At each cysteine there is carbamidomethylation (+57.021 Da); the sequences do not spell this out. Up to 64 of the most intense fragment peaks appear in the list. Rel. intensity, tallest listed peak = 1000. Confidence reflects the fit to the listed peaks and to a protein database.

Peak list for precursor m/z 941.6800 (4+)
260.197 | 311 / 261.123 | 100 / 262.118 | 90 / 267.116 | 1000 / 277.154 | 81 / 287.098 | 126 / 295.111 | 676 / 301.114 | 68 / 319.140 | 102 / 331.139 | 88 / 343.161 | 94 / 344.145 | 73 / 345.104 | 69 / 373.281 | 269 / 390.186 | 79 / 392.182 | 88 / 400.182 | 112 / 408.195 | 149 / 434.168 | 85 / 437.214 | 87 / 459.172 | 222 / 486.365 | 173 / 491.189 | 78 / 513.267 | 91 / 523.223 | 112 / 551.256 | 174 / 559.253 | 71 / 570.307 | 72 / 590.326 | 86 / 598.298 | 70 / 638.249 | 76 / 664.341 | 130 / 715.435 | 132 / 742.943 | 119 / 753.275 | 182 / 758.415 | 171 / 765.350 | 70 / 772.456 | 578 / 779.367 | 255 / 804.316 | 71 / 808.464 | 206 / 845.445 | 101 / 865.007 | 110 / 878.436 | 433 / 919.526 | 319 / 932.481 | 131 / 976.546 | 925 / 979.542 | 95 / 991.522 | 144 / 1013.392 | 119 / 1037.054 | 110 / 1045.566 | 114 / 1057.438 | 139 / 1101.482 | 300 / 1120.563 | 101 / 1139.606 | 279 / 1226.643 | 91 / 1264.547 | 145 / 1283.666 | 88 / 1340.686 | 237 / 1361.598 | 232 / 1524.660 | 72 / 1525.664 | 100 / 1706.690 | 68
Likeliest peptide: MYLDDDPYPSIHYTGTEDYFGGSYGFGNDIIIK - confident
Modified residues: none
Molecular formula: C173H239N37O56S
Precursor mass error: +5.2 ppm
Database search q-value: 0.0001
Neutral mass: 3762.691 Da
Order taken from the database: M1-Y2, P7-Y8, P9-D18, Y19-F20, N28-D29, I32-K33
Ions assigned:
260.197 → y2
261.123 → int. PY
262.118 → int. FGG
267.116 → a2
277.154 → int. YL
287.098 → int. GND
295.111 → b2
319.140 → int. FGN
343.161 → int. NDI
344.145 → int. LDD
373.281 → y3
390.186 → b3-H2O
392.182 → int. YLD
400.182 → int. GNDI
408.195 → b3
434.168 → int. FGND
459.172 → int. LDDD
486.365 → y4
523.223 → b4
570.307 → y10^2
598.298 → int. PSIHY
638.249 → b5
715.435 → y6
753.275 → b6
772.456 → y7
919.526 → y8
976.546 → y9
1013.392 → b8
1057.438 → b18^2
1139.606 → y10
1226.643 → y11
1283.666 → y12
1340.686 → y13

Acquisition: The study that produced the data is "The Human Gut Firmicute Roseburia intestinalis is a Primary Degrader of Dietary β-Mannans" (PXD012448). The sample originates from Roseburia intestinalis L1-82. Sample conditions: strain: L1-82; genome: PRJNA30005; medium: YCFA with 0.5% glucose; time: mid-exponential phase. Proteolytic enzyme: trypsin. Instrument used: Q Exactive. Fragmentation used: HCD.